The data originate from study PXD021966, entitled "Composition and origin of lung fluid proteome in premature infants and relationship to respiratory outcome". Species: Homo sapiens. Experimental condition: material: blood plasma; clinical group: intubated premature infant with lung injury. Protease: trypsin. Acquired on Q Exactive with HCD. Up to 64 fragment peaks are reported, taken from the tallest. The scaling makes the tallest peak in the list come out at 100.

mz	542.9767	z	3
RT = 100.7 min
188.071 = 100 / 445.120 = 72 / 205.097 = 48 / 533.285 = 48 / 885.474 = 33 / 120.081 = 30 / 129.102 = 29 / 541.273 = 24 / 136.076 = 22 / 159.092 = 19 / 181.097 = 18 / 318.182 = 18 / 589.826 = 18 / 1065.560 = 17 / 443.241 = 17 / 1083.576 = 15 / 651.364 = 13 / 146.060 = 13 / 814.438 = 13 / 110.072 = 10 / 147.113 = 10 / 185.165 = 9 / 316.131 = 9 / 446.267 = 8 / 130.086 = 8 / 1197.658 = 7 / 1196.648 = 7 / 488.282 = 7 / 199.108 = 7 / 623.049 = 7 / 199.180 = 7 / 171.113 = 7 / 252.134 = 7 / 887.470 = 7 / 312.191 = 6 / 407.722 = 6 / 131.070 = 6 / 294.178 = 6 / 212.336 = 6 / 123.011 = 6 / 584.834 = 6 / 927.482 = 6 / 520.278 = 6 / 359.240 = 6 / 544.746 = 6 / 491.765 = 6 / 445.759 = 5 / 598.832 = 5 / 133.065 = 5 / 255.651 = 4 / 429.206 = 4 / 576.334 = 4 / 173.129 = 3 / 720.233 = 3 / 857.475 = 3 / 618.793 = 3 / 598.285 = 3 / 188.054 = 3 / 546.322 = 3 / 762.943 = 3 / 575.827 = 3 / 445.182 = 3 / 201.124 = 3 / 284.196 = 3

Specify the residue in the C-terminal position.
Tryptophan [W].

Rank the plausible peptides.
{"RHPFLYAPTILLW": 0.99}

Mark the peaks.
imm. H	110.072
imm. F	120.081
imm. Y	136.076
imm. W	159.092
PT-CO internal	171.113
PT-H2O internal	181.097
PT internal	199.108
y(1)	205.097
PTI internal	312.191
y(2)	318.182
b(6)++	407.722
b(7)++	443.241
b(8)++	491.765
b(4)-H2O	520.278
b(9)-H2O++	533.285
b(10)-H2O++	589.826
b(10)++	598.832
b(6)	814.438
a(7)	857.475
b(7)	885.474
b(9)-H2O	1065.560
b(9)	1083.576
b(10)	1196.648
b(10) isotope	1197.658

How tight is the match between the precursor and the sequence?
m/z (calc) = 542.9767; error = 0.0 ppm.

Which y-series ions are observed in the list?
y1 and y2.

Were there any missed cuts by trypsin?
n = 1; after R1.